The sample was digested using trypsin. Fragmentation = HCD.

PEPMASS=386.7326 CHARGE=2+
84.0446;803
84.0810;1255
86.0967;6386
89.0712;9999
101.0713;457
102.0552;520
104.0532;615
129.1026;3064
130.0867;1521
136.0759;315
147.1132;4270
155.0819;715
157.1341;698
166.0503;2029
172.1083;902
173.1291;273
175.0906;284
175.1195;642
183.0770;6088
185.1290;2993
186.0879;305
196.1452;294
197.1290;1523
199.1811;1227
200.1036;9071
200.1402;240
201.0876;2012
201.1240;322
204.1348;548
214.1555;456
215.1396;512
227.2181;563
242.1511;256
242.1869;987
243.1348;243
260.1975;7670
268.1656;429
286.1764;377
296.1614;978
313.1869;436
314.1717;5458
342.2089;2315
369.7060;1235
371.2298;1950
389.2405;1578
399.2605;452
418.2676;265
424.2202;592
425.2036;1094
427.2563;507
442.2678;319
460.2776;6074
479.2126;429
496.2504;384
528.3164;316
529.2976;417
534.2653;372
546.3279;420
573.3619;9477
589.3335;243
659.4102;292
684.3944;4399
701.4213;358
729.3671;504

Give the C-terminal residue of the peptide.
K, that is, lysine.

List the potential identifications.
AQIEALK 0.90; AQLEALK 0.05

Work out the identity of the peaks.
147.1132 → y1
260.1975 → y2
460.2776 → y4
573.3619 → y5
701.4213 → y6
200.1036 → b2
313.1869 → b3
129.1026 → y1-H2O
130.0867 → y1-NH3
242.1869 → y2-H2O
442.2678 → y4-H2O
684.3944 → y6-NH3
342.2089 → y6-H2O++
183.0770 → b2-NH3
296.1614 → b3-NH3
424.2202 → b4-H2O
425.2036 → b4-NH3
172.1083 → a2
157.1341 → int. AL-CO
185.1290 → int. AL
201.0876 → int. EA
214.1555 → int. QI-CO
215.1396 → int. IE-CO
242.1511 → int. QI
243.1348 → int. IE
314.1717 → int. IEA
427.2563 → int. IEAL
84.0446 → imm E-H2O
84.0810 → imm K-NH3
86.0967 → imm L/I
101.0713 → imm Q
102.0552 → imm E

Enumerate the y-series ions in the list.
y1, y2, y4, y5 and y6.

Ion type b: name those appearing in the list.
b2 and b3.

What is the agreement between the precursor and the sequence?
Using the theoretical m/z of 386.7318, one obtains an error of +2.1 ppm.